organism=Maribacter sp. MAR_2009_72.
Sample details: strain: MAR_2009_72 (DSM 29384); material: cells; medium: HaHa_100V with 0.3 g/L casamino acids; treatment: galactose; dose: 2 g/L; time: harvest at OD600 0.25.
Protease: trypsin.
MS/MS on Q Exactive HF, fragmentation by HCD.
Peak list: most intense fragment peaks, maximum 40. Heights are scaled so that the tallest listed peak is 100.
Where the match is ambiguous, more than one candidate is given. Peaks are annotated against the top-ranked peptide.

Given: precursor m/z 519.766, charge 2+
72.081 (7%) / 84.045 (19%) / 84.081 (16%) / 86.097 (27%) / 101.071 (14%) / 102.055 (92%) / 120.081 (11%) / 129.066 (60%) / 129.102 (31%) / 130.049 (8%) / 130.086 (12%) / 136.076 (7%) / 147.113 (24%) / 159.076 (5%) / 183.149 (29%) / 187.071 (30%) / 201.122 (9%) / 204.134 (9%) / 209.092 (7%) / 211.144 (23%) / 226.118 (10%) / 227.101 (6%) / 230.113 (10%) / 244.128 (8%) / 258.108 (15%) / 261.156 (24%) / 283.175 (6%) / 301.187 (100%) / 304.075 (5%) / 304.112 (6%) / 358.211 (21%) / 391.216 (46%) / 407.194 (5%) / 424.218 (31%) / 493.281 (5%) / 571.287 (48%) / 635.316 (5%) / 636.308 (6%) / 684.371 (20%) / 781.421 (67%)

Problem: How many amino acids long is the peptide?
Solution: Peptide length = 9 residues.

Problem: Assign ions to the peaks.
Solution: 84.05 -> imm. E-H2O | 84.08 -> imm. K-NH3 | 86.10 -> imm. L/I | 101.07 -> a2 | 102.06 -> imm. E | 120.08 -> imm. F | 129.07 -> b2 | 129.10 -> y1-H2O | 130.09 -> y1-NH3 | 136.08 -> imm. Y | 147.11 -> y1 | 159.08 -> internal GE-CO | 183.15 -> internal PL-CO | 187.07 -> internal GE | 209.09 -> internal EP-H2O | 211.14 -> internal PL | 227.10 -> internal EP | 230.11 -> a3 | 244.13 -> y2-NH3 | 258.11 -> b3 | 261.16 -> y2 | 358.21 -> internal PLF | 391.22 -> y6(2+) | 407.19 -> y3-NH3 | 424.22 -> y3 | 571.29 -> y4 | 635.32 -> internal PLFYN | 684.37 -> y5 | 781.42 -> y6

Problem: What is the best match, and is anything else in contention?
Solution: AGEPLFYNK, 0.99